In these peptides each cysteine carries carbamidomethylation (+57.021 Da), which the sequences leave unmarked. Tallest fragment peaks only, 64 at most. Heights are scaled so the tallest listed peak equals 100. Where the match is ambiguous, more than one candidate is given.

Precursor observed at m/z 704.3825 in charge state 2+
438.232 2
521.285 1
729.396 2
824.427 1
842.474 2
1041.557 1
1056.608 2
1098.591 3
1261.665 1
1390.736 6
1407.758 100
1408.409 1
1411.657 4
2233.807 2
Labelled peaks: 438.232 y4+, 729.396 b7+, 842.474 b8+, 1041.557 b10+, 521.285 b10++, 1098.591 b11+, 1261.665 b12+, 1407.758 p+
Candidate sequences:
- RETAASLLQAGYK (confidence 90%)
Chemical formula: C61H102N18O20 | Error: -0.9 ppm | Explained intensity: 88% | Bonds covered: 6 of 12 | Protein: Prothrombin (F2, P00734) | Position in protein: 486-498 | Species: Homo sapiens | Observed mass: 1406.750 Da | Termini: one end was not made by the enzyme

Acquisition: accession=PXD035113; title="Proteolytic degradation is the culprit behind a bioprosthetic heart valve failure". Taxonomy: Homo sapiens. enzyme=trypsin. Tandem mass spectra were obtained on maXis.